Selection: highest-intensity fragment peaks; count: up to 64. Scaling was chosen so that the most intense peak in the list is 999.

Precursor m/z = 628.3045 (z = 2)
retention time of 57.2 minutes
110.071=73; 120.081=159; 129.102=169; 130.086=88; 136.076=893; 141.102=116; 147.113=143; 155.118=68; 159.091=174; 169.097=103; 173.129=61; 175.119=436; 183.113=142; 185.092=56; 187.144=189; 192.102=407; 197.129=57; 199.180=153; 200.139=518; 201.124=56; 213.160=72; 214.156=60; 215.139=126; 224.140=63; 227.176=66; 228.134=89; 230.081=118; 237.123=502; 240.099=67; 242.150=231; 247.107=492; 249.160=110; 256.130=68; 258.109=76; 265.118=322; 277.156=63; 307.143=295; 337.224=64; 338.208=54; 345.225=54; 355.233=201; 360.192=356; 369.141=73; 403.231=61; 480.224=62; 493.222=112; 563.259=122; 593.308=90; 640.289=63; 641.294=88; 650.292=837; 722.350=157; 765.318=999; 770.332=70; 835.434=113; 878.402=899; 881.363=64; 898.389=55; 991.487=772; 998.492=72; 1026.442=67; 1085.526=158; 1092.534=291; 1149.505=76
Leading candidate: YTLLDSC[Carbamidomethyl]LDR
Estimated confidence: 99%
Runners-up: n/a
Elemental formula: C53H86N14O19S
Calculated mass: 1254.5914 Da
Intensity explained: 59%
Bond coverage: 8 of 9
Source protein: Cullin-associated NEDD8-dissociated protein 1 (CAND1, Q86VP6)
Residues: 1090-1099
Species: Homo sapiens
Precursor neutral mass: 1254.594 Da
Stretches of unproven order: L8-D9
Fragment annotation: 136.076 -> immonium Y, 175.119 -> y1, 187.144 -> int TL-CO, 197.129 -> int TL-H2O, 199.180 -> int LL-CO, 215.139 -> int TL, 227.176 -> int LL, 237.123 -> a2, 247.107 -> b2-H2O, 265.118 -> b2, 360.192 -> b3-H2O, 403.231 -> y3, 563.259 -> y4, 650.292 -> y5, 765.318 -> y6, 878.402 -> y7, 991.487 -> y8, 1092.534 -> y9

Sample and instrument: Taxon: Homo sapiens. Sample conditions: clinical group: histologically normal; time: adult; material: B cells; extract: basic reversed-phase peptide fractionation; method: basic reversed-phase fractionation, LTQ Orbitrap Elite; fraction: 10. The peptide ions were fragmented by HCD.